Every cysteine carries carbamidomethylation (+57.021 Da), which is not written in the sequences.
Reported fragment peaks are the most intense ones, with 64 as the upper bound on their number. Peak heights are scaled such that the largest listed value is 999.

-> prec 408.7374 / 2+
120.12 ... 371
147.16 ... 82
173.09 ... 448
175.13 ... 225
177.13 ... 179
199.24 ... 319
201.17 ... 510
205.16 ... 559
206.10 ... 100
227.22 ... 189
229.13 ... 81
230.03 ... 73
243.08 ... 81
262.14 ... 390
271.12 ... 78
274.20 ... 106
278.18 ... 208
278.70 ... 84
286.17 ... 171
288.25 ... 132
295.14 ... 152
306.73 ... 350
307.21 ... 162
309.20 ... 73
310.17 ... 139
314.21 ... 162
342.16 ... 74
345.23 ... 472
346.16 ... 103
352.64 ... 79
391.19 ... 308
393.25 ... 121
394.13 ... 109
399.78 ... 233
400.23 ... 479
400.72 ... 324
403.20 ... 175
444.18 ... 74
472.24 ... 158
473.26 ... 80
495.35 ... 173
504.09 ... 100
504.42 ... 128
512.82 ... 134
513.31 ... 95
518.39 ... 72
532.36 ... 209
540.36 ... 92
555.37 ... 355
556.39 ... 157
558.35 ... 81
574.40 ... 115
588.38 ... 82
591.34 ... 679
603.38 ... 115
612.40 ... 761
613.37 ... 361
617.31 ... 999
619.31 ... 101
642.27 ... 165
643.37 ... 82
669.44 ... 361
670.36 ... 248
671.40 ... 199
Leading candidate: FGGPLGIR
ID confidence: 0.99
Mods: none
Chemical formula: C38H61N11O9
Error: -6.3 ppm
Explained intensity: 36%
Protein's organism: Prymnesium parvum
Measured neutral mass: 815.460 Da
Residues whose order the peaks leave open: P4-L5
Annotated peaks: y1 (175.13); a2 (177.13); b2 (205.16); b3 (262.14); y2-17 (271.12); y5^2 (278.18); y2 (288.25); y6^2 (306.73); b4-17 (342.16); y3 (345.23); p-18^2 (399.78); b5 (472.24); y5 (555.37); y5 M+1 (556.39); y6 (612.40); y6 M+1 (613.37); y7 (669.44)

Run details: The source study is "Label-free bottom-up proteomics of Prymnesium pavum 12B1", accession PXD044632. Sampled organism(s): Prymnesium parvum. Experimental condition: strain: 12B1; material: lyophilized cell pellet; extract: tryptic peptides (urea/SDS lysate). Cleaved with trypsin. Mass spectrometer: Orbitrap Fusion. Fragmentation method: CID. Fragment m/z values are accurate only to about 0.5.